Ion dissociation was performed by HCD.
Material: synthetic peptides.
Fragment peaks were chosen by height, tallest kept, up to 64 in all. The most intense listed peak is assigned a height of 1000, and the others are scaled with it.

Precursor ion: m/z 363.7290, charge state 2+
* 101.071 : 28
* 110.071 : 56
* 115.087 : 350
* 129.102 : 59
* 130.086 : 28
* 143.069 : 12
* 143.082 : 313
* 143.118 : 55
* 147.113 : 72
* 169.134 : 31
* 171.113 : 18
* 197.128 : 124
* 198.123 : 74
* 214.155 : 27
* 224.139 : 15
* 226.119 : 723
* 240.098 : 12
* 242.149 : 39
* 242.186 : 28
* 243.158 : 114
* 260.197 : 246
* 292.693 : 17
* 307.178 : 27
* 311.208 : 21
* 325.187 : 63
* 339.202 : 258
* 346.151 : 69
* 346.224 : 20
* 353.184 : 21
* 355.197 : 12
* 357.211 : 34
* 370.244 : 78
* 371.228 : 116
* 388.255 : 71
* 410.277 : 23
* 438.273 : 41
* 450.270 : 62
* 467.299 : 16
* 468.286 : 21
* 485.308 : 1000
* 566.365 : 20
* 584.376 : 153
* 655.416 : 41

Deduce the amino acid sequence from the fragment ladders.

Converting the precursor at m/z 363.7290 (2+) to neutral mass gives 725.443 Da.

Beginning at water plus a proton (19.018), read the y ions from the C-terminus:
y1 147.113: +128.095 = K
y2 260.197: +113.084 = L/I
y3 388.255: +128.058 = Q
y4 485.308: +97.053 = P
y5 584.376: +99.068 = V
y6 655.416: +71.040 = A
Gap from the last y ion to MH+: 71.03 = A

b series, read from the N-terminus, starting from a proton (1.007):
b2 143.082: +142.075 = a mass that would fit A + A
b3 242.149: +99.067 = V
b4 339.202: +97.053 = P
From the last b ion to the whole peptide (MH+ - H2O): 369.24 = unidentified residues

Record: peptide AAVPQIK, matched; mass 725.444 Da, calculated. Telling L from I takes more than these masses.

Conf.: 99%
Fragment annotation: 101.071 -> imm. Q | 115.087 -> a2 | 129.102 -> y1-18 | 130.086 -> y1-17 | 143.082 -> b2 | 143.118 -> internal-AV-28 | 147.113 -> y1 | 169.134 -> internal-VP-28 | 171.113 -> internal-AV | 197.128 -> internal-VP | 198.123 -> internal-PQ-28 | 214.155 -> a3 | 224.139 -> b3-18 | 226.119 -> internal-PQ | 242.149 -> b3 | 242.186 -> y2-18 | 243.158 -> y4^2+ | 260.197 -> y2 | 292.693 -> y5^2+ | 311.208 -> a4 | 325.187 -> internal-VPQ | 339.202 -> b4 | 370.244 -> y3-18 | 371.228 -> y3-17 | 388.255 -> y3 | 438.273 -> internal-VPQI | 467.299 -> y4-18 | 468.286 -> y4-17 | 485.308 -> y4 | 584.376 -> y5 | 655.416 -> y6